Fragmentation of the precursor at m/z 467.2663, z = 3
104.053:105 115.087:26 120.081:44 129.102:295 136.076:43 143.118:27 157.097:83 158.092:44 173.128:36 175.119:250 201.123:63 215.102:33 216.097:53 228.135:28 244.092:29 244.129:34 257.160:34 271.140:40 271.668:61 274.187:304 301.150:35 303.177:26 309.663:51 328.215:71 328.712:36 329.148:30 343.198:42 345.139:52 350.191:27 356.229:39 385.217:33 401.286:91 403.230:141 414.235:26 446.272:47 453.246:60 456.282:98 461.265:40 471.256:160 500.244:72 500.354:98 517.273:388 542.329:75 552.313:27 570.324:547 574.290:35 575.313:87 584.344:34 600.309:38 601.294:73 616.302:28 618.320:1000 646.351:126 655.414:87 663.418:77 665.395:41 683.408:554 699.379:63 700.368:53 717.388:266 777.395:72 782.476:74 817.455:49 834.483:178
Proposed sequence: GGIKDVLVTNEVR, probability 0.99
Monoisotopic mass: 1398.7831 Da; Error: -4.3 ppm; Explained intensity: 74%; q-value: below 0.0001; Taxon: Paracoccus denitrificans; Neutral mass: 1398.777 Da; Residues whose order the peaks leave open: G1-I3
Peak identities:
104.053:105 [unassigned] 115.087:26 [unassigned] 120.081:44 [unassigned] 129.102:295 [unassigned] 136.076:43 [unassigned] 143.118:27 [unassigned] 157.097:83 [unassigned] 158.092:44 [y1-NH3] 173.128:36 [int(VT-CO)] 175.119:250 [y1] 201.123:63 [int(VT)] 215.102:33 [int(DV)] 216.097:53 [int(TN)] 228.135:28 [b3] 244.092:29 [int(NE)] 244.129:34 [int(KD)] 257.160:34 [y2-NH3] 271.140:40 [unassigned] 271.668:61 [unassigned] 274.187:304 [y2] 301.150:35 [y5-NH3++] 303.177:26 [unassigned] 309.663:51 [y5++] 328.215:71 [unassigned] 328.712:36 [unassigned] 329.148:30 [unassigned] 343.198:42 [int(KDV)] 345.139:52 [int(TNE)] 350.191:27 [y6-H2O++] 356.229:39 [b4] 385.217:33 [y3-H2O] 401.286:91 [unassigned] 403.230:141 [y3] 414.235:26 [int(GIKD)] 446.272:47 [unassigned] 453.246:60 [b5-H2O] 456.282:98 [int(IKDV)] 461.265:40 [p-H2O+++] 471.256:160 [b5] 500.244:72 [y4-NH3] 500.354:98 [unassigned] 517.273:388 [y4] 542.329:75 [a6] 552.313:27 [b6-H2O] 570.324:547 [b6] 574.290:35 [unassigned] 575.313:87 [unassigned] 584.344:34 [unassigned] 600.309:38 [y5-H2O] 601.294:73 [y5-NH3] 616.302:28 [unassigned] 618.320:1000 [y5] 646.351:126 [unassigned] 655.414:87 [a7] 663.418:77 [unassigned] 665.395:41 [b7-H2O] 683.408:554 [b7] 699.379:63 [y6-H2O] 700.368:53 [y6-NH3] 717.388:266 [y6] 777.395:72 [unassigned] 782.476:74 [b8] 817.455:49 [unassigned] 834.483:178 [unassigned]
Probably mixed in: GVMAELTGR (2+, m/z 467.24): 157.097 b2 | 446.272 y4 | 575.313 y5 | 646.351 y6 | 777.395 y7

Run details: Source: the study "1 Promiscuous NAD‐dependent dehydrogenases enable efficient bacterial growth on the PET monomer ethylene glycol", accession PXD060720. Species: Paracoccus denitrificans SD1. Conditions of this sample: material: cells. For digestion, trypsin was used. The instrument in this experiment was Orbitrap Exploris 480; ions were fragmented by HCD.